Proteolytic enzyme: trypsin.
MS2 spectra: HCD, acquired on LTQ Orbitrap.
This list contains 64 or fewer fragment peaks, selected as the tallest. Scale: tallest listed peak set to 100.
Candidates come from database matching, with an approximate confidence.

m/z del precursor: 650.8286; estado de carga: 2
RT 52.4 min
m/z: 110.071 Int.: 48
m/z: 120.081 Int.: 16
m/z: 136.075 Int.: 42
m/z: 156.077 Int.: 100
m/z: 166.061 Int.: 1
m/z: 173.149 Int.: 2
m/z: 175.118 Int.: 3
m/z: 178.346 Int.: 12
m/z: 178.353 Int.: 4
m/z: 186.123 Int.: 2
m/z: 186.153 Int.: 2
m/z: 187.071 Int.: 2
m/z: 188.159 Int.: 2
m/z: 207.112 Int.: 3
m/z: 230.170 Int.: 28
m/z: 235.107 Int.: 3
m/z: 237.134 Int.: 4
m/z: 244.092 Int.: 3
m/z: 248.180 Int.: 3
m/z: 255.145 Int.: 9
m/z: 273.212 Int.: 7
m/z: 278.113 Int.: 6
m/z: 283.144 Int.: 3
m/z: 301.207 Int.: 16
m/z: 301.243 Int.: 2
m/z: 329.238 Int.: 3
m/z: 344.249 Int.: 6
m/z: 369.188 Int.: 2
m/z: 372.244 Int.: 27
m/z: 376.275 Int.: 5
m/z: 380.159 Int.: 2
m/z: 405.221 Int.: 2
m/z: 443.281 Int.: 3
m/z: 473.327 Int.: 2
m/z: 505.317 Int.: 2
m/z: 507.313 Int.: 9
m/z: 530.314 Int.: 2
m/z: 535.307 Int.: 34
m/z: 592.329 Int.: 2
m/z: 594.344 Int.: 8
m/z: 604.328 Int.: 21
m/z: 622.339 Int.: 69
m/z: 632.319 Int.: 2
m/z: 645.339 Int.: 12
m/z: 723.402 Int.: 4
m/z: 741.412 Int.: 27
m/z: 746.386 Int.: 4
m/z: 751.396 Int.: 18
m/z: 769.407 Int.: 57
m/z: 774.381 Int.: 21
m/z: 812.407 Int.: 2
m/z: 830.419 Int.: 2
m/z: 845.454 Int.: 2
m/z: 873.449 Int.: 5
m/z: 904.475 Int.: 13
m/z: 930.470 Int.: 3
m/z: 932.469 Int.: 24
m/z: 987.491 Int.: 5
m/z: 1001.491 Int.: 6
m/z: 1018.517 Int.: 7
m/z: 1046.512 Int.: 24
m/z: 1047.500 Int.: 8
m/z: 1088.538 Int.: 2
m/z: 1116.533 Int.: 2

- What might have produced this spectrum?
  (+229.16)-AAYSFYNVH
How sure: almost certain

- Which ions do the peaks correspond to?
  156.08: y1, 255.15: y2, 369.19: y3, 301.21: b1, 372.24: b2, 535.31: b3, 622.34: b4, 769.41: b5, 932.47: b6, 1046.51: b7, 237.13: y2-H2O, 604.33: b4-H2O, 751.40: b5-H2O, 273.21: a1, 344.25: a2, 507.31: a3, 594.34: a4, 741.41: a5, 904.48: a6, 1018.52: a7, 207.11: internal AY-CO, 235.11: internal AY, 278.11: internal YN, 110.07: immonium H, 120.08: immonium F, 136.08: immonium Y, 230.17: cleaved tag

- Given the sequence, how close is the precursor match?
  m/z calculated: 650.8298. Resulting error: -1.9 ppm.